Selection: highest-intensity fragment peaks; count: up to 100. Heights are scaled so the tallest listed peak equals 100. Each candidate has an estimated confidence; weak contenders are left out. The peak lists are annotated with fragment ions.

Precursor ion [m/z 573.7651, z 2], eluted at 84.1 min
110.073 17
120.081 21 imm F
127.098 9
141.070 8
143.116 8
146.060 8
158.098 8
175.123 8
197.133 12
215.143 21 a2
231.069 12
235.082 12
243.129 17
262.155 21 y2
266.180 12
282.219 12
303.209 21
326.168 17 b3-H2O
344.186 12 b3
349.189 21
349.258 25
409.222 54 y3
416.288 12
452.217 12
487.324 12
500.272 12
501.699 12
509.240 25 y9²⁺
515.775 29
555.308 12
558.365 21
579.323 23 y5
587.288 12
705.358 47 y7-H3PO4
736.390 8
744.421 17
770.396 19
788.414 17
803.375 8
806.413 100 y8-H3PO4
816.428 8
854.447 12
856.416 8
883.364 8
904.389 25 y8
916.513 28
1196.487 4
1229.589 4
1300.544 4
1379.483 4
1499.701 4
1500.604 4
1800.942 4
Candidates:
- EITGS[Phospho]GIFSR: 0.95
PTMs: phosphorylation on S5
Molecular formula: C46H76N13O19P
Neutral mass: 1145.516 Da

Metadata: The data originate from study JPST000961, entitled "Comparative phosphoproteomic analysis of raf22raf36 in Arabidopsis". The origin of the sample is Arabidopsis thaliana. The study examines how the Raf-like kinases Raf36 and Raf22, which act downstream of SnRK2 kinases, shape abscisic acid (ABA) signalling in Arabidopsis. Phosphoproteomes of wild-type and raf22raf36-1 double mutant plants were compared to find proteins phosphorylated downstream of these kinases. Cleavage enzyme: trypsin. MS used: TripleTOF 5600.